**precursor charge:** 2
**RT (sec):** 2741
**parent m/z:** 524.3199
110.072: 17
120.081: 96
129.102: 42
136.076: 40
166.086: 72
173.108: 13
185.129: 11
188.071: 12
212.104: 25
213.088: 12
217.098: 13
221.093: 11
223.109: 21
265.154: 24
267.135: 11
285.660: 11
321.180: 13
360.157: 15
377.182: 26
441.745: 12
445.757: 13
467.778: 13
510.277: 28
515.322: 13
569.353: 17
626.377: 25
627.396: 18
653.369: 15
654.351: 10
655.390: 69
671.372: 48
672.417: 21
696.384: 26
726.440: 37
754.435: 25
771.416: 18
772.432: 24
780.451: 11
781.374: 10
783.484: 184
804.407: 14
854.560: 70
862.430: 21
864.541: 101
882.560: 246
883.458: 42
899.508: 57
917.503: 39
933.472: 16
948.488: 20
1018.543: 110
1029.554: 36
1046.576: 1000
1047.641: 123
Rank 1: LTQRGVKVF
Match confidence: 85%
Close rivals: KRPSSVKVF (prob. 10%)
The evidence is split between these peptides.
Molecular formula: C48H82N14O12 | Calculated mass: 1046.6237 Da | Precursor error: +1.5 ppm | Bond coverage: 4 of 8 | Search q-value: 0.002 | Protein: Collagen alpha-3(VI) chain (COL6A3, P12111) | Location: 1766-1774 | Stretches of unproven order: T2-V6
Peak annotations for the leading candidate:
immonium F	120.081
y1	166.086
y2	265.154
y8++	467.778
a6	627.396
b6	655.390
b7	783.484
a8	854.560
b8-H2O	864.541
b8	882.560

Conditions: The sample under study is from Homo sapiens. Recorded for this sample: material: primary tumor tissue (colon); clinical group: colorectal adenocarcinoma; extract: HLA class I peptides (W6/32 immunoprecipitation). No protease was used to prepare these peptides. Instrument of acquisition: Orbitrap Ascend.